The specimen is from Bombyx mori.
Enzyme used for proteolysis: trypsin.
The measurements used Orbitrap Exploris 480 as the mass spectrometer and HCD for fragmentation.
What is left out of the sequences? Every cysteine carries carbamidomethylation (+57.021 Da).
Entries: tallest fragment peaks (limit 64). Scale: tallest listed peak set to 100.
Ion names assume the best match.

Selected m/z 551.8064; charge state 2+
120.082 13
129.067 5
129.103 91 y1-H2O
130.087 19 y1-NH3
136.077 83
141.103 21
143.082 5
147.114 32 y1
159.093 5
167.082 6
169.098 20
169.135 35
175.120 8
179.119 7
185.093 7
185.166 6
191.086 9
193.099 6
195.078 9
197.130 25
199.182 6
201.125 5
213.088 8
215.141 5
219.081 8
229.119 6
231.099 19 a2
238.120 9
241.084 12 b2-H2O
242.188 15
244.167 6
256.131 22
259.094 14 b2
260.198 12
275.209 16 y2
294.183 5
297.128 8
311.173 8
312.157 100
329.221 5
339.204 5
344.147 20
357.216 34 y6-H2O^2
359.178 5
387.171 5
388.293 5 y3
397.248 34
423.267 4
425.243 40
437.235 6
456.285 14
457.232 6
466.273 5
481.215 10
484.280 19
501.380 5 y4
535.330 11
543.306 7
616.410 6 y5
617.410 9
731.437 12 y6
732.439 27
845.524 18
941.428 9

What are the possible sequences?
EEIDDLLKK
Match confidence: high, 99%
Other candidates: none

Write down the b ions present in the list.
b2.

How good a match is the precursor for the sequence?
The computed m/z is 551.8032; the error is therefore +5.9 ppm.